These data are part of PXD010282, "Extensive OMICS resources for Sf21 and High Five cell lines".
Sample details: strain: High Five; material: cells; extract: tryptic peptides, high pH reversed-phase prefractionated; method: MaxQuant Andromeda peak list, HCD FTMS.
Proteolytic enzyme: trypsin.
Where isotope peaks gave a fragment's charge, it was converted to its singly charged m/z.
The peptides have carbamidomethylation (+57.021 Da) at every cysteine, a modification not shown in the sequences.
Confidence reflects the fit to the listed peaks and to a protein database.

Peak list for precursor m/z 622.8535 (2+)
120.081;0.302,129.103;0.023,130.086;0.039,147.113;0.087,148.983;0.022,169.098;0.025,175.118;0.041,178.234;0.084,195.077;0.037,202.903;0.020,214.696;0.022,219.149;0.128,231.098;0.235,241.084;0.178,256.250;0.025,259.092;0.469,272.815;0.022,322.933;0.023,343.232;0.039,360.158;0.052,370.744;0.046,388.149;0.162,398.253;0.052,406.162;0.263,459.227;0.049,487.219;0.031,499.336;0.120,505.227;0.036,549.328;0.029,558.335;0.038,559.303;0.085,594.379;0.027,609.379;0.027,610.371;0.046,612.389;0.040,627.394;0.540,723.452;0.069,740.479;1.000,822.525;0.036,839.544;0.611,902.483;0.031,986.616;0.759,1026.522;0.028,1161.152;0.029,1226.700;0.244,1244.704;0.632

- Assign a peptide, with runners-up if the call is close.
  - EEFVIQRPVK	99%

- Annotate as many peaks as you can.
  - 120.08: F immonium
- 129.10: y_1-H2O
- 130.09: y_1-NH3
- 147.11: y_1
- 231.10: a_2
- 241.08: b_2-H2O
- 259.09: b_2
- 343.23: y_3
- 370.74: y_6++
- 388.15: b_3-H2O
- 398.25: internal IQR
- 406.16: b_3
- 487.22: b_4-H2O
- 499.34: y_4
- 505.23: b_4
- 549.33: y_9-H2O++
- 558.34: y_9++
- 610.37: y_5-NH3
- 627.39: y_5
- 723.45: y_6-NH3
- 740.48: y_6
- 822.53: y_7-NH3
- 839.54: y_7
- 902.48: b_7
- 986.62: y_8
- 1244.70: precursor

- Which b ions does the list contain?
  b2, b3, b4 and b7.

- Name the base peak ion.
  Peak m/z 740.479 -> y_6: the last 6 residues (IQRPVK), charge 1+.